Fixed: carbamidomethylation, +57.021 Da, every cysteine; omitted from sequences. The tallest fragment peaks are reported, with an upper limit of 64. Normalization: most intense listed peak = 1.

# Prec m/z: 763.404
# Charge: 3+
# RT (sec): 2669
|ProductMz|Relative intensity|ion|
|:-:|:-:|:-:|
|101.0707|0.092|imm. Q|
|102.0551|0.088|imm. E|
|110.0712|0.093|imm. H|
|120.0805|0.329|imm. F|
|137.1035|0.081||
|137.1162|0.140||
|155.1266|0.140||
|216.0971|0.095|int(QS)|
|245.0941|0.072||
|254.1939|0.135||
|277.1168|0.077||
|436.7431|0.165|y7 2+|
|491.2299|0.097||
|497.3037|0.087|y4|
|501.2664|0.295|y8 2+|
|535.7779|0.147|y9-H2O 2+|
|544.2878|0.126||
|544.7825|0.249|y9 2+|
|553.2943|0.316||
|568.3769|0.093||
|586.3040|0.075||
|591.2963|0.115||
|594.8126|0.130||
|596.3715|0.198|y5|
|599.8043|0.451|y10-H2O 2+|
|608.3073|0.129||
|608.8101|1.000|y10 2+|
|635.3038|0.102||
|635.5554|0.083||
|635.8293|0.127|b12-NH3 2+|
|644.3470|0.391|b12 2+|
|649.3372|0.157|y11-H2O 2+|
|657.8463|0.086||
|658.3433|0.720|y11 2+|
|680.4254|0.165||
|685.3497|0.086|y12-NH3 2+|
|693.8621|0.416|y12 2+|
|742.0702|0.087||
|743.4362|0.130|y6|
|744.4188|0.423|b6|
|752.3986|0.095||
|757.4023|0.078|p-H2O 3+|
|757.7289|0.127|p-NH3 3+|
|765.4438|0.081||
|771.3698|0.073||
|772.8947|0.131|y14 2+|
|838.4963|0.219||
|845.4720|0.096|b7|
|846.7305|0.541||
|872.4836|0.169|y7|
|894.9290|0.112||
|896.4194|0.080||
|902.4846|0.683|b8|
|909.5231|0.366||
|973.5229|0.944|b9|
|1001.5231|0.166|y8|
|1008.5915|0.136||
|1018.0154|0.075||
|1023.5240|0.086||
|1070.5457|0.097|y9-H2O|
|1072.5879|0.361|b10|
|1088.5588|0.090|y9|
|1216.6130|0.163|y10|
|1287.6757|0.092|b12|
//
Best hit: [+42.0106]-KVVFMPTGAVQSEEFVHGRK, fairly high
Monoisotopic mass: 2287.1783 Da
Matched intensity: 68%
Measured neutral mass: 2287.190 Da

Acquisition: Sample: Homo sapiens. Recorded for this sample: extract: whole proteome; method: triplex SILAC (light/medium/heavy), basic reversed-phase fractionation, Q Exactive; silac mix: light lenalidomide 1 uM, medium lenalidomide 10 uM, heavy DMSO; fraction: 13. Fragmentation mode: HCD.